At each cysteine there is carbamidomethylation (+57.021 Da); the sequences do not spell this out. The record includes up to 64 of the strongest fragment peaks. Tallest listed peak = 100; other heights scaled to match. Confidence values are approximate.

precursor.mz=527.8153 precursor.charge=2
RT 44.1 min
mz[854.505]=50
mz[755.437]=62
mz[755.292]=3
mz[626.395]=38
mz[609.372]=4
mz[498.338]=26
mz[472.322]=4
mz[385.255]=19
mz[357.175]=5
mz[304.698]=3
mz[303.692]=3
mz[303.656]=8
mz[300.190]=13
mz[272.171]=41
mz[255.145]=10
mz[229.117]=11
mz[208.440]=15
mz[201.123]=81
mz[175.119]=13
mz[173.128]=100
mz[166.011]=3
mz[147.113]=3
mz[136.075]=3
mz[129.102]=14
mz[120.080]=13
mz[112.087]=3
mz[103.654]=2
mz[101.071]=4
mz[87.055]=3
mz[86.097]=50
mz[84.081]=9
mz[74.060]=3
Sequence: SLVEQLLPR [50%]; else SIVEQLLPR [50%]
Measured neutral mass: 1053.616 Da
Ion assignments, taking the likeliest candidate: immonium L/I (86.097); immonium Q (101.071); immonium R-NH3 (112.087); a2 (173.128); y1 (175.119); b2 (201.123); int(VE) (229.117); y2-NH3 (255.145); y2 (272.171); b3 (300.190); int(VEQ) (357.175); y3 (385.255); y4 (498.338); y5-NH3 (609.372); y5 (626.395); y6 (755.437); y7 (854.505)

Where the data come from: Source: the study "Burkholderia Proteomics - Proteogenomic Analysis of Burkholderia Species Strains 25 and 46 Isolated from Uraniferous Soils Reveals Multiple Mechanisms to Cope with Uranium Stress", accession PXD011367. The biological material was derived from Burkholderia sp. H5.7(2011). The sample: strain: SRS-46; genome: SAMN08567954; material: cells; treatment: untreated (no uranium); dose: 0 µM uranium; time: 1 day; medium: 4 M medium with 0.04% yeast extract. Digestion was done with trypsin. Instrument used: Q Exactive.